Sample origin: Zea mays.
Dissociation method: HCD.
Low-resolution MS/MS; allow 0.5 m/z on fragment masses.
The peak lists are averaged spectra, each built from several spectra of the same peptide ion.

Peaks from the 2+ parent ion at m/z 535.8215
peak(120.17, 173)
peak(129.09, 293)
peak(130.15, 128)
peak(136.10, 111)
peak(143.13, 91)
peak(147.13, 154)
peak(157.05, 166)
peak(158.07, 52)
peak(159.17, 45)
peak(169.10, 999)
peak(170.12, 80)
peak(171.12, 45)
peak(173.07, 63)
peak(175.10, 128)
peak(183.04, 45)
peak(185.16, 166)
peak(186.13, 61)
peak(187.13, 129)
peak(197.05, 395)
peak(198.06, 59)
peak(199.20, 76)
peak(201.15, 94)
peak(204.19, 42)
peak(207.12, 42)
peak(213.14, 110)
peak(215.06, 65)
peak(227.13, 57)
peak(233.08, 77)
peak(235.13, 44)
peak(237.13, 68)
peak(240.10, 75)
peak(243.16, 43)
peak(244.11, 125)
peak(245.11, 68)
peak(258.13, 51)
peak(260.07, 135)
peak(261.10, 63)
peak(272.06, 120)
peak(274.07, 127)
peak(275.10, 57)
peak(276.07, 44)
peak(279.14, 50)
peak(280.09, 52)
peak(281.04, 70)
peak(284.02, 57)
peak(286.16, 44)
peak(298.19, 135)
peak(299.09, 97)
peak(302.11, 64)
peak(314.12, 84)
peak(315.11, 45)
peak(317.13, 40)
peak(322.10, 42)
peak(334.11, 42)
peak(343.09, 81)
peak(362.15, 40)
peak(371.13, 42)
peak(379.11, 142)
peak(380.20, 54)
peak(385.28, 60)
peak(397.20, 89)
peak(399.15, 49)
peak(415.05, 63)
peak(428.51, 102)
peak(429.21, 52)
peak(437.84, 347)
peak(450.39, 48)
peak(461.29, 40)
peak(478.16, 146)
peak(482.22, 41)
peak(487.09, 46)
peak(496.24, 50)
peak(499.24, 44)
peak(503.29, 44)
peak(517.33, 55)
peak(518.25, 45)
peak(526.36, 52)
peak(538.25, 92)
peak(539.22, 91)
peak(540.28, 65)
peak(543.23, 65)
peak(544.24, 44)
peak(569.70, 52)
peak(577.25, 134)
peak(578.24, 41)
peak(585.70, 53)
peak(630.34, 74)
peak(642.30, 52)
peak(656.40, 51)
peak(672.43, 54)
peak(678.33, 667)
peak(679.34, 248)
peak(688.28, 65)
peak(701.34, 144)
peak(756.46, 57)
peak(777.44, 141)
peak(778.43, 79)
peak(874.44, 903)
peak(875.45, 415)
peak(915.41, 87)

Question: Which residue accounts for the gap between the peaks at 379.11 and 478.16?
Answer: Delta = 99.05; match: valine (V) (residue mass 99.07).

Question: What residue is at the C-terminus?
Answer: Arginine, R.

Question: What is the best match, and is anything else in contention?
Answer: PVPVTVVGFR, 99%

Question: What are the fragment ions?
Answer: 175.10 y1, 322.10 y2, 379.11 y3, 478.16 y4, 577.25 y5, 678.33 y6, 777.44 y7, 874.44 y8, 437.84 y8^2, 197.05 b2, 157.05 y1-H2O, 362.15 y3-NH3, 169.10 a2, 578.24 y5+i, 679.34 y6+i, 778.43 y7+i, 875.45 y8+i

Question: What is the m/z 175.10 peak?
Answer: For m/z 175.10, the assignment is y1: the last residue (R), charge 1+.

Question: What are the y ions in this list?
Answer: y1, y2, y3, y4, y5, y6, y7 and y8.

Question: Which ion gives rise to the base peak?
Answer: Assignment for m/z 169.10: a2, i.e. the first 2 residues (PV), charge 1+, minus CO.